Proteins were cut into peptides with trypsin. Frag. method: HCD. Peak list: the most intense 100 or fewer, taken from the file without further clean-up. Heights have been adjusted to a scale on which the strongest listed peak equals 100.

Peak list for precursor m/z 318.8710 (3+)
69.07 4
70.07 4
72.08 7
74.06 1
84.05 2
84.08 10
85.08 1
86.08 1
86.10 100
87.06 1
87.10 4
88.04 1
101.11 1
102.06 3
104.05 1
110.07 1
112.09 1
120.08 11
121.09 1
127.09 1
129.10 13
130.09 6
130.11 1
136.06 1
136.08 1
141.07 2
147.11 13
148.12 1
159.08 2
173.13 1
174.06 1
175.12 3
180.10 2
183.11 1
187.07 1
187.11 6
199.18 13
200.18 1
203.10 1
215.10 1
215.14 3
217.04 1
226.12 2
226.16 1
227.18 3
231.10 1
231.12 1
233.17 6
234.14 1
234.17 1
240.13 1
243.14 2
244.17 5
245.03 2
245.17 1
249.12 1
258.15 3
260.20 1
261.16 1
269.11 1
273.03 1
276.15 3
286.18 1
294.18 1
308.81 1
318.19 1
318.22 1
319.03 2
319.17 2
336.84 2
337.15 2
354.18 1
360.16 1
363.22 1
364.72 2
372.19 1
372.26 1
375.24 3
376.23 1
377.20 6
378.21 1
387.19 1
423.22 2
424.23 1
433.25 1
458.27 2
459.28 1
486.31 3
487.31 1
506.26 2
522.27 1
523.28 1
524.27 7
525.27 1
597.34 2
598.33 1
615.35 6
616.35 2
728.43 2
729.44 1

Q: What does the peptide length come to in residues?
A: Number of residues: 8.

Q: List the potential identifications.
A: IIIENKPK
Probability: 99%

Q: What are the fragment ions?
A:
P immonium: 70.07
y1 2+: 74.06
E-H2O immonium: 84.05
K-NH3 immonium: 84.08
K-NH3 immonium 13C: 85.08
L/I immonium: 86.10
N immonium: 87.06
L/I immonium 13C: 87.10
K immonium: 101.11
E immonium: 102.06
y1-H2O: 129.10
y1-NH3: 130.09
y1-H2O 13C: 130.11
y1: 147.11
y1 13C: 148.12
a2: 199.18
a2 13C: 200.18
y2-H2O: 226.16
b2: 227.18
y2: 244.17
y2 13C: 245.17
internal ENK-H2O: 354.18
y6 2+: 364.72
internal ENK: 372.19
y3: 372.26
y4: 486.31
y4 13C: 487.31
y5-H2O: 597.34
y5-NH3: 598.33
y5: 615.35
y5 13C: 616.35
y6: 728.43
y6 13C: 729.44